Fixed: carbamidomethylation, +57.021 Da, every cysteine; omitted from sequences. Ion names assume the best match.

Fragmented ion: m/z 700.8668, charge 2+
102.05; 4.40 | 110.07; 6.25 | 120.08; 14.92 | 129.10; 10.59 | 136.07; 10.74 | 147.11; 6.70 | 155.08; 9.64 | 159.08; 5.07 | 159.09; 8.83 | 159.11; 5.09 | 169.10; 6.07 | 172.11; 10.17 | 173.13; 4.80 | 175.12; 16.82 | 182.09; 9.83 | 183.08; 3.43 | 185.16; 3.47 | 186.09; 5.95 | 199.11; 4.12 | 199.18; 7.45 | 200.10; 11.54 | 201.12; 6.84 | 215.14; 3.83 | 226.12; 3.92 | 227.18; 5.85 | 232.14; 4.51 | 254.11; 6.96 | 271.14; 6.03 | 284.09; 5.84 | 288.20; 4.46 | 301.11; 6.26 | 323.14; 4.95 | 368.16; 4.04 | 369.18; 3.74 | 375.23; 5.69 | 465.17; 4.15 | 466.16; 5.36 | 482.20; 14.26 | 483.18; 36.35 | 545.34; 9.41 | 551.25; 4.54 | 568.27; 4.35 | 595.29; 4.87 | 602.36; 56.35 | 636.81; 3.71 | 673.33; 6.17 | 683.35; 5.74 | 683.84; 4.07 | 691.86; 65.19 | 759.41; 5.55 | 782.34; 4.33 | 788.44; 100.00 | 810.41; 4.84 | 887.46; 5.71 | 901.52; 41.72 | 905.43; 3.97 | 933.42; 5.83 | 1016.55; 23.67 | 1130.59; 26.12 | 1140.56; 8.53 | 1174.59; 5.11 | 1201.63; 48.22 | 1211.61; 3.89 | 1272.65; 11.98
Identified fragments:
- y1+, 175.12
- y2+, 288.20
- y3+, 375.23
- y5+, 545.34
- y6+, 602.36
- y7+, 788.44
- y8+, 901.52
- y9+, 1016.55
- y10+, 1130.59
- y11+, 1201.63
- b2+, 200.10
- b3+, 271.14
- b2-H2O+, 182.09
- b2-NH3+, 183.08
- b3-NH3+, 254.11
- b4-NH3+, 368.16
- b5-H2O+, 482.20
- b5-NH3+, 483.18
- b6-H2O+, 595.29
- b7-NH3+, 782.34
- a2+, 172.11
- precursor-H2O++, 691.86
- int. LS-CO, 173.13
- int. AN, 186.09
- int. LS, 201.12
- int. AND, 301.11
- imm W, 159.09
Assignment: QAANDIWGGLSIR
P(correct): 99%
Alternatives: -
Calculated monoisotopic mass: 1399.7208 Da | Precursor mass error: -1.3 ppm | Intensity explained: 71% | Bond coverage: 10 of 12 | Source protein: Phosphatidate cytidylyltransferase (TGME49_254365, A0A125YJA6) | Neutral mass: 1399.719 Da | Residues whose order the peaks leave open: Q1-A2, G9-L10

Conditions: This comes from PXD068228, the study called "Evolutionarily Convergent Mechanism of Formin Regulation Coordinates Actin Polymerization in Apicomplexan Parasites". Material from Toxoplasma gondii ME49 was analysed. Sample conditions: strain: ME49; extract: in-gel tryptic digest. The peptides come from proteins digested with trypsin. The experiment used Orbitrap Eclipse as its mass spectrometer.